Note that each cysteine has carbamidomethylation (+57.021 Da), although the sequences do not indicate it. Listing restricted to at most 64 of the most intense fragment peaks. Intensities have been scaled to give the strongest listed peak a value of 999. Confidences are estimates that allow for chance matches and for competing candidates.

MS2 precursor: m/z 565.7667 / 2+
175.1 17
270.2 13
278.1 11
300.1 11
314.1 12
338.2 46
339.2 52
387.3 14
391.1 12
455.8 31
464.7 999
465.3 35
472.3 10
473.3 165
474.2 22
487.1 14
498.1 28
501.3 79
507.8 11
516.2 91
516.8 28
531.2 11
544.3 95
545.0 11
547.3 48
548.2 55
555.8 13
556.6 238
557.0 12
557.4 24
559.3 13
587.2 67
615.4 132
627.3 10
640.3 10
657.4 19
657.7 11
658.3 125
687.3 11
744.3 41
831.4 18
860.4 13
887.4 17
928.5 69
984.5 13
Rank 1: SDPSEAAPSAAK (near certain, 99%)
Elemental formula: C46H75N13O20 | Calculated mass: 1129.5251 Da | Mass error: -5.6 ppm | Share of listed intensity explained: 76% | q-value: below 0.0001 | Protein: Uncharacterized protein (AB1Y20_019102, A0AB34JRI4) | Protein positions: 100-111 | Protein's organism: Prymnesium parvum | Neutral mass: 1129.519 Da
Assignments: y5 (473.3) | y6 +A (544.3) | y7 +A (615.4) | y8 +E (744.3) | y10 +PS (928.5) | y10++ (464.7) | b5 (516.2) | b6 +A (587.2) | b7 +A (658.3) | b11 (984.5) | y10-H2O++ (455.8) | b5-H2O (498.1) | prec-H2O++ (556.6) | y5 isotope (474.2)

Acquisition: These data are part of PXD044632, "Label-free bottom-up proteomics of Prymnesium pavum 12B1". The sample material stems from Prymnesium parvum. Conditions of this sample: strain: 12B1; material: lyophilized cell pellet; extract: tryptic peptides (urea/SDS lysate). Enzymatic digestion was performed using trypsin. How were the spectra acquired? On Orbitrap Fusion, using CID. Expect fragment mass errors of up to 0.5 m/z.